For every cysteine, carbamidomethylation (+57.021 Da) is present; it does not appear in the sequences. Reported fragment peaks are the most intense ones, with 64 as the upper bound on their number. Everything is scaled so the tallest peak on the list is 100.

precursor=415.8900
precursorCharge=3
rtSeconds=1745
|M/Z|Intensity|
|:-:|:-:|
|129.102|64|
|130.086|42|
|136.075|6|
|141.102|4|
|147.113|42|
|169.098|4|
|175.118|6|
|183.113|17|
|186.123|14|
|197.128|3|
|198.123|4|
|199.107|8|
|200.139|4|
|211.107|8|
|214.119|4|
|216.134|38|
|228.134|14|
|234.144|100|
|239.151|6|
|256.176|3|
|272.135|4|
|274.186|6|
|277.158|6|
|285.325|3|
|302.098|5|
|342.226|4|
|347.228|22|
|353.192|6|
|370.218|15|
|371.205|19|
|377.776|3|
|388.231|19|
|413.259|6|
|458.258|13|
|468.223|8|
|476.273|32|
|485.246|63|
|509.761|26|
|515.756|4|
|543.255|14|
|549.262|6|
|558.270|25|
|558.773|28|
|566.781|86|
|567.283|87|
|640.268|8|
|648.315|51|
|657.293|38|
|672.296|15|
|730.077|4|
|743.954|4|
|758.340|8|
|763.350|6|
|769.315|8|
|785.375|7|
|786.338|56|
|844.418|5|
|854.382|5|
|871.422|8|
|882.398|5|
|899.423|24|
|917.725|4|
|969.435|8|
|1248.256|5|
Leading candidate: INVRN(deam)GDEISK (prob. 90%)
Chemical formula: C51H88N16O20
Theoretical neutral mass: 1244.6361 Da
Share of listed intensity explained: 73%
Bond coverage: 8 of 10
Neutral mass: 1244.648 Da
Identified fragments: 234.144 -> y2 | 567.283 -> y10^2 M+1 | 566.781 -> y10^2 | 129.102 -> y1-18 | 485.246 -> int NVRN(deam) | 648.315 -> y6 | 147.113 -> y1 | 130.086 -> y1-17 | 216.134 -> y2-18 | 476.273 -> y4 | 558.773 -> y10-17^2 M+1 | 509.761 -> y9^2 | 558.270 -> y10-17^2 | 899.423 -> b8 | 347.228 -> y3 | 371.205 -> int VRN(deam) | 370.218 -> int NVR | 228.134 -> b2 | 186.123 -> int NV-28 | 458.258 -> y4-18 | 871.422 -> a8 | 211.107 -> b2-17 | 763.350 -> y7 | 882.398 -> b8-17 | 302.098 -> int GDE | 200.139 -> a2 | 272.135 -> int RN(deam) | 214.119 -> int NV | 256.176 -> int VR

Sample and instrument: Source organism: Homo sapiens. The protease here was trypsin. Acquired with HCD fragmentation.